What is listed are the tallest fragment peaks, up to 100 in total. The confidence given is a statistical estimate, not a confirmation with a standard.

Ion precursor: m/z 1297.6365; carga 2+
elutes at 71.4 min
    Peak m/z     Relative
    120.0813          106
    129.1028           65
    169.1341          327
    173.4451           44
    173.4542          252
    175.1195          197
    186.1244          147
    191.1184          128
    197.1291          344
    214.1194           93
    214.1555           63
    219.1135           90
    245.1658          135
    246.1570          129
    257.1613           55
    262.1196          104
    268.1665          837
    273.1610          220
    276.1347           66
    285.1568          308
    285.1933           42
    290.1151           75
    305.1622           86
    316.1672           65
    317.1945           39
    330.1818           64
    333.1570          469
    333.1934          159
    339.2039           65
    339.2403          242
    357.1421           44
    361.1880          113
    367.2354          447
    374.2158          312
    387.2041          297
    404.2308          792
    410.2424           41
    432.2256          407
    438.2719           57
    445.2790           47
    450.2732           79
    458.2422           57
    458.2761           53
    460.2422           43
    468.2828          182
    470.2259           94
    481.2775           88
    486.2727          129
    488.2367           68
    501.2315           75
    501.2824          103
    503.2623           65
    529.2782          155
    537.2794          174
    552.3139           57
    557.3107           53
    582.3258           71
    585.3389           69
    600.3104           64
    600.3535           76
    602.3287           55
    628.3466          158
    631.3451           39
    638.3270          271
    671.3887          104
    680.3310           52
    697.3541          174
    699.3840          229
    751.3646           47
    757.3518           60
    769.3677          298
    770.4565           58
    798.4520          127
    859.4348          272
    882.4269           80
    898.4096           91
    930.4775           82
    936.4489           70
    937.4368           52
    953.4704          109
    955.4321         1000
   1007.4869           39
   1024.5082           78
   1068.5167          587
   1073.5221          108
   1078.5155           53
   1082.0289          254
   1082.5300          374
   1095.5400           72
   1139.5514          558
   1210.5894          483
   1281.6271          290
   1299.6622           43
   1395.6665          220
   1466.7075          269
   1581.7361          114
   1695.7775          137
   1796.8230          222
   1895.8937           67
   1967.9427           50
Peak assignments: y_1 = 175.12, y_2 = 246.16, y_3 = 317.19, y_4 = 374.22, y_5 = 537.28, y_6 = 638.33, y_7 = 769.37, y_8 = 898.41, y_9 = 955.43, y_10 = 1068.52, y_11 = 1139.55, y_12 = 1210.59, y_13 = 1281.63, y_14 = 1395.67, y_15 = 1466.71, y_16 = 1581.74, y_17 = 1695.78, y_18 = 1796.82, y_19 = 1895.89, y_22++ = 1082.03, b_2 = 219.11, b_3 = 276.13, b_4 = 333.16, b_5 = 432.23, b_6 = 529.28, b_7 = 628.35, b_8 = 699.38, b_9 = 798.45, y_7-H2O = 751.36, y_21-H2O++ = 1024.51, y_22-NH3++ = 1073.52, a_2 = 191.12, a_4 = 305.16, a_5 = 404.23, a_6 = 501.28, a_7 = 600.35, a_8 = 671.39, a_9 = 770.46, internal VP-CO = 169.13, internal VP = 197.13, internal GGV = 214.12, internal FGG = 262.12, internal PVA = 268.17, internal FGGV = 361.19, internal VPVA = 367.24, internal PVAVT = 468.28, internal PVAVTN = 582.33, immonium F = 120.08, y_22++ isotope = 1082.53
Peptide candidates:
* AFGGVPVAVTNDANAAALGEMTYGAAR	almost certain, 99%
Modified residues: none
Chemical formula: C112H176N32O37S
Monoisotopic mass: 2593.2595 Da
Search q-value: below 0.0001
Order not fixed by the main ion series: A1-F2
Likely also present: ASDTIISAASC[Carbamidomethyl]TTNC[Carbamidomethyl]LAPMADALNK (2+, m/z 1298.61): y_4 = 445.28, b_5 = 488.24, y_6 = 631.35, y_8 = 859.43, y_9 = 930.48

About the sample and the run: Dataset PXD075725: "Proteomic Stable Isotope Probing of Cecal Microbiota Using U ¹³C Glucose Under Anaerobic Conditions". Sample conditions: organism: mouse cecal microbiota; treatment: 100% U-13C glucose labelling; medium: deoxygenated M9 medium with 0.3 g/L sodium thioglycolate; setting: anaerobic incubation. enzyme=trypsin. Spectra from Orbitrap Fusion Lumos, fragmentation method HCD.